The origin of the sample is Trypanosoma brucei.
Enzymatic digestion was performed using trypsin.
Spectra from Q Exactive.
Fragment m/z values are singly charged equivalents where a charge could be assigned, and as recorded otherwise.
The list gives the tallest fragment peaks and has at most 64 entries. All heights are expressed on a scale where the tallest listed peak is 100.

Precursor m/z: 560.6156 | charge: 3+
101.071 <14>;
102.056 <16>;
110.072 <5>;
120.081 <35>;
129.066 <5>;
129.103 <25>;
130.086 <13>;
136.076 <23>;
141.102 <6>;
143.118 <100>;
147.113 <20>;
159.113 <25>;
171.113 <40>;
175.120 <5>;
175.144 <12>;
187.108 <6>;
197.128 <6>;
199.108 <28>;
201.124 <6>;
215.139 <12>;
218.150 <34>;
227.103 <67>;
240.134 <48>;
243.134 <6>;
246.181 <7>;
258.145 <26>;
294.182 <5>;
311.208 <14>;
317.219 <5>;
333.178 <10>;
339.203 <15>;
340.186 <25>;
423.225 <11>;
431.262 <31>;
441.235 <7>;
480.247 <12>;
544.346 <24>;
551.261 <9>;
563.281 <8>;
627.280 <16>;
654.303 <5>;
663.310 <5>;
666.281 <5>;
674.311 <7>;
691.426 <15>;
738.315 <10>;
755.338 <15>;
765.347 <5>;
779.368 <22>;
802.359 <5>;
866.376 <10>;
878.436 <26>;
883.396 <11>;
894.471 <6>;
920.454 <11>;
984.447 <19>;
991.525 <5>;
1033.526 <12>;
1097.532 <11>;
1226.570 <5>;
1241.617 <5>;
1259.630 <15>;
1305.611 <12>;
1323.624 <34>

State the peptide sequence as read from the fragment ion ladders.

The precursor ion at m/z 560.6156 carries charge 3+, so its neutral mass is 1678.825 Da.

Start at 19.018 (water plus a proton) and follow the y series from the C-terminus:
y1 147.113: +128.095 = K
y2 218.150: +71.037 = A
y3 333.178: +115.028 = D
y4 480.247: +147.069 = F
y5 627.280: +147.033 = M(+15.99)
y6 755.338: +128.058 = Q
y7 883.396: +128.058 = Q
y8 984.447: +101.051 = T
y9 1097.532: +113.085 = L/I
y10 1226.570: +129.038 = E
y11 1323.624: +97.054 = P
Gap between the last y ion and the whole peptide (MH+): 356.21 = an open gap

b series from the N-terminal end, starting value H+ (1.007):
b2 171.113: +170.106 = tentatively A + V, or G + L/I, order unknown
b3 258.145: +87.032 = S

Joining the ladders at b 258.145 and y 1323.624: 99.07 = V

What the steps support is [170.106 Da]SVPELTQQM[Oxidation]FDAK; they leave the rest open. Any L could be I.

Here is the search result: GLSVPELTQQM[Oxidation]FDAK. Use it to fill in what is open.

GL weighs 170.106, for the gap of 170.106.
Peptide mass: 1678.824 Da (calculated).

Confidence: secure, 99%
Annotated peaks:
imm. Q: 101.071
imm. E: 102.056
imm. F: 120.081
y1-H2O: 129.103
y1-NH3: 130.086
a2: 143.118
y1: 147.113
int(SV-CO): 159.113
b2: 171.113
int(SV): 187.108
int(VP): 197.128
int(PE-CO): 199.108
y2-NH3: 201.124
int(LT): 215.139
y2: 218.150
int(PE): 227.103
b3-H2O: 240.134
int(EL): 243.134
b3: 258.145
y3: 333.178
b4-H2O: 339.203
int(PEL): 340.186
int(PELT): 441.235
y4: 480.247
y5-CH4SO: 563.281
y5: 627.280
y6-NH3: 738.315
y6: 755.338
y7-NH3: 866.376
y7: 883.396
y8-CH4SO: 920.454
y8: 984.447
y9-CH4SO: 1033.526
y9: 1097.532
y10: 1226.570
y11-CH4SO: 1259.630
y11-H2O: 1305.611
y11: 1323.624